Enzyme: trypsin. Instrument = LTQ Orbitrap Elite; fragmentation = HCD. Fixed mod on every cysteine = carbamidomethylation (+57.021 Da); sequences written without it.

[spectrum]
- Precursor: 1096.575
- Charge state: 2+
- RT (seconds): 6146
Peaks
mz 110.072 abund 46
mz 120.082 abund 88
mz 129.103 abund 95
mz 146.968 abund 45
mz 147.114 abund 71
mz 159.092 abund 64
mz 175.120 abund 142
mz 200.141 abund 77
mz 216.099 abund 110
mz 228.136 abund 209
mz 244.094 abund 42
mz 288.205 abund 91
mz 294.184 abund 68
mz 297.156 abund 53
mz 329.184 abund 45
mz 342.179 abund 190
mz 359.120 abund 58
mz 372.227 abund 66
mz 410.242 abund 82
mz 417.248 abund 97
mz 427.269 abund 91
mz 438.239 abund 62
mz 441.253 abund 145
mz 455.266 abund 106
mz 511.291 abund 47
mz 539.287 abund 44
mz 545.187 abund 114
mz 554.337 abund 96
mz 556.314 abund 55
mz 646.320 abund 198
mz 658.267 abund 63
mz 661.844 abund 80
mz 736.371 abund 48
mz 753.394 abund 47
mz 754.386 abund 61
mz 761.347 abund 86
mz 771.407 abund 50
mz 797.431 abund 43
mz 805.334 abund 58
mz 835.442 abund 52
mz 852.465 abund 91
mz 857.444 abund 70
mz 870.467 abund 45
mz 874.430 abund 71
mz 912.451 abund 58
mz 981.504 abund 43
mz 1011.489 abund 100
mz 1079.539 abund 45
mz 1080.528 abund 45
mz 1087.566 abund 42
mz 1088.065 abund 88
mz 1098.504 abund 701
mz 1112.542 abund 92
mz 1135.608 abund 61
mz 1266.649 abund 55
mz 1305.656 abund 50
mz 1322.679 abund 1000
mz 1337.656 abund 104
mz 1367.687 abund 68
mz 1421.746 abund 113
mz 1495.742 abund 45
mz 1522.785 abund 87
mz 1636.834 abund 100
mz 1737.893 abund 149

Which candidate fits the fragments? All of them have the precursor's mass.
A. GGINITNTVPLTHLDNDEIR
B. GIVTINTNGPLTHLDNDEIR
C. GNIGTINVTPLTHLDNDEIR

It is A, GGINITNTVPLTHLDNDEIR.

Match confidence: firm, 99%
Annotation:
110.07 → Imm-H
175.12 → y1+
200.14 → a3+
216.10 → int. TN
228.14 → b3+
288.21 → y2+
329.18 → int. NIT
342.18 → b4+
359.12 → int. NDE
417.25 → y3+
427.27 → a5+
438.24 → b5-NH3+
455.27 → b5+
539.29 → b6-NH3+
556.31 → b6+
646.32 → y5+
661.84 → y11++
753.39 → b8-H2O+
754.39 → b8-NH3+
761.35 → y6+
771.41 → b8+
852.47 → b9-H2O+
870.47 → b9+
874.43 → y7+
1011.49 → y8+
1087.57 → precursor-H2O++
1088.07 → precursor-NH3++
1112.54 → y9+
1305.66 → y11-NH3+
1322.68 → y11+
1421.75 → y12+
1522.79 → y13+
1636.83 → y14+
1737.89 → y15+